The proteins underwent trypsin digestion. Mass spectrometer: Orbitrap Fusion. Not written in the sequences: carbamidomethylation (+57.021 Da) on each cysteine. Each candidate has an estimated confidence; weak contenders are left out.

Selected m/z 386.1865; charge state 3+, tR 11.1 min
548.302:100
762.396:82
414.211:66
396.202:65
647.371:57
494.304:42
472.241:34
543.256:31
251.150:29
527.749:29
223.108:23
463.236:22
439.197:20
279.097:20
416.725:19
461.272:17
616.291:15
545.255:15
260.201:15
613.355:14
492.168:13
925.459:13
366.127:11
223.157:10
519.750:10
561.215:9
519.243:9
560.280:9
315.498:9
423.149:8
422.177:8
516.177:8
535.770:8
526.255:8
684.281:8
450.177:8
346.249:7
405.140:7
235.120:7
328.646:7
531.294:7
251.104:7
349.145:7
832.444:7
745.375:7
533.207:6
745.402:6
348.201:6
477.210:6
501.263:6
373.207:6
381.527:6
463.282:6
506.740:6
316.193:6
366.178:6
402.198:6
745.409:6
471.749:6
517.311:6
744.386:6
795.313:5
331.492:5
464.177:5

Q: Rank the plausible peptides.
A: SGSYDVSDKAK (confidence 99%)

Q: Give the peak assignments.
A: 346.249 -> y3, 366.127 -> internal-SYD, 402.198 -> internal-SDKA, 423.149 -> internal-GSYD, 461.272 -> y4, 463.236 -> y8^2, 492.168 -> b5-18, 526.255 -> y10-18^2, 548.302 -> y5, 647.371 -> y6, 744.386 -> y7-18, 745.375 -> y7-17, 762.396 -> y7, 925.459 -> y8

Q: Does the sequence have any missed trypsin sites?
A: The count is 1, after K9.

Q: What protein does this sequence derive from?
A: Motility protein B (motB, A0A437U9G7, Flavobacterium columnare), residues 161 to 171.

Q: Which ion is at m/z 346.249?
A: The ion y3 accounts for m/z 346.249: the last 3 residues (KAK), charge 1+.